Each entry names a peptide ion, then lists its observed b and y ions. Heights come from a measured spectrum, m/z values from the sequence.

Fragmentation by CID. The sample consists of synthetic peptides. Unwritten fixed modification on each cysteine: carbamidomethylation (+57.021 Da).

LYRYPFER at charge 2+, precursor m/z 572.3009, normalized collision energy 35
175.119 239 <y1>
274.645 3 <y4²⁺>
277.155 75 <b2>
298.663 1 <b4²⁺>
304.162 37 <y2>
347.190 13 <b5²⁺>
356.177 9 <y5²⁺>
420.724 22 <b6²⁺>
433.256 336 <b3>
434.227 202 <y6²⁺>
451.230 37 <y3>
485.245 46 <b7²⁺>
515.759 115 <y7²⁺>
548.283 559 <y4>
596.319 157 <b4>
693.372 95 <b5>
711.346 733 <y5>
840.440 219 <b6>
867.447 10 <y6>
969.483 999 <b7>
1030.510 1 <y7>

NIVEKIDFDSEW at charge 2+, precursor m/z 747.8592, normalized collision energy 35
228.134 180 <b2>
327.203 250 <b3>
334.140 103 <y2>
349.216 2 <b6²⁺>
406.729 3 <b7²⁺>
421.172 168 <y3>
456.245 147 <b4>
480.263 24 <b8²⁺>
520.240 11 <y8²⁺>
536.199 319 <y4>
581.293 43 <b10²⁺>
584.340 133 <b5>
634.296 187 <y10²⁺>
645.814 445 <b11²⁺>
683.267 548 <y5>
690.838 32 <y11²⁺>
697.424 597 <b6>
798.294 287 <y6>
812.451 606 <b7>
911.378 173 <y7>
959.520 645 <b8>
1039.473 224 <y8>
1074.547 476 <b9>
1161.579 222 <b10>
1168.516 477 <y9>
1267.584 999 <y10>
1290.621 976 <b11>
1380.668 2 <y11>

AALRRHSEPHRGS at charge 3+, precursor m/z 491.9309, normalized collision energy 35
143.081 2 <b2>
163.071 2 <y2>
277.146 110 <y5²⁺>
284.688 86 <b5²⁺>
319.172 30 <y3>
353.217 31 <b6²⁺>
385.183 18 <y7²⁺>
396.733 79 <b7²⁺>
412.267 49 <b4>
453.712 88 <y8²⁺>
456.231 32 <y4>
461.254 999 <b8²⁺>
509.781 81 <b9²⁺>
531.763 100 <y9²⁺>
553.284 795 <y5>
568.368 83 <b5>
578.310 254 <b10²⁺>
609.814 2 <y10²⁺>
682.327 43 <y6>
684.871 20 <b12²⁺>
705.427 4 <b6>
769.359 94 <y7>
906.418 45 <y8>
921.501 2 <b8>

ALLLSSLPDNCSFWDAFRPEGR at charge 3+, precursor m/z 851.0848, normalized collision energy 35
298.213 41 <b3>
307.672 10 <y5²⁺>
361.183 9 <y3>
381.206 5 <y6²⁺>
411.297 29 <b4>
416.725 12 <y7²⁺>
458.236 15 <y4>
474.238 8 <y8²⁺>
498.329 39 <b5>
567.278 49 <y9²⁺>
585.361 59 <b6>
614.337 12 <y5>
684.328 22 <y11²⁺>
698.445 103 <b7>
761.405 18 <y6>
764.344 17 <y12²⁺>
795.497 52 <b8>
821.365 66 <y13²⁺>
832.442 75 <y7>
910.524 13 <b9>
927.405 999 <y15²⁺>
947.469 5 <y8>
983.947 187 <y16²⁺>
1024.567 7 <b10>
1027.463 353 <y17²⁺>
1070.979 439 <y18²⁺>
1127.521 133 <y19²⁺>
1133.549 22 <y9>
1160.557 19 <b20²⁺>
1184.063 25 <y20²⁺>
1184.598 35 <b11>
1240.605 10 <y21²⁺>
1271.630 7 <b12>
1280.617 9 <y10>
1367.649 2 <y11>
1527.680 5 <y12>
1937.910 5 <b17>